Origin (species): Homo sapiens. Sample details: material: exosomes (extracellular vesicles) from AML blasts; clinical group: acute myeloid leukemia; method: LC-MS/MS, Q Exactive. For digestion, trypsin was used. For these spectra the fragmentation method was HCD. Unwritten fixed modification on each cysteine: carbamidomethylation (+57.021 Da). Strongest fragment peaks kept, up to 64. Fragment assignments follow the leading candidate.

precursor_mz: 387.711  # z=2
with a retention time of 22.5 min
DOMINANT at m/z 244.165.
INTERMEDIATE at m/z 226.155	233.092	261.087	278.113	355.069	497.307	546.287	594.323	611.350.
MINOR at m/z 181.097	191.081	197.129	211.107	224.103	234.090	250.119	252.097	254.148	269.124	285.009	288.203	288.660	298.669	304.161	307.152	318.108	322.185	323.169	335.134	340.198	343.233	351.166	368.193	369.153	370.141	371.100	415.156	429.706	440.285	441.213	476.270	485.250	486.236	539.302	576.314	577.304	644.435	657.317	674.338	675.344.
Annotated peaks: 244.165 (y2 +PK), 343.233 (y3 +V), 440.285 (y4 +P), 497.307 (y5 +G), 611.350 (y6 +N), 278.113 (b2 +YN), 335.134 (b3 +G), 226.155 (y2-H2O), 594.323 (y6-NH3), 261.087 (b2-NH3), 318.108 (b3-NH3), 415.156 (b4-NH3), 250.119 (a2), 197.129 (internal PV), 254.148 (internal GPV), 269.124 (internal NGP), 368.193 (internal NGPV)
Peptide: YNGPVPK
Probability correct: 99%
Modified residues: none | Elemental formula: C36H55N9O10 | Theoretical neutral mass: 773.4072 Da | Share of listed intensity explained: 66% | Backbone bonds with an ion: 5 of 6 | Observed mass: 773.407 Da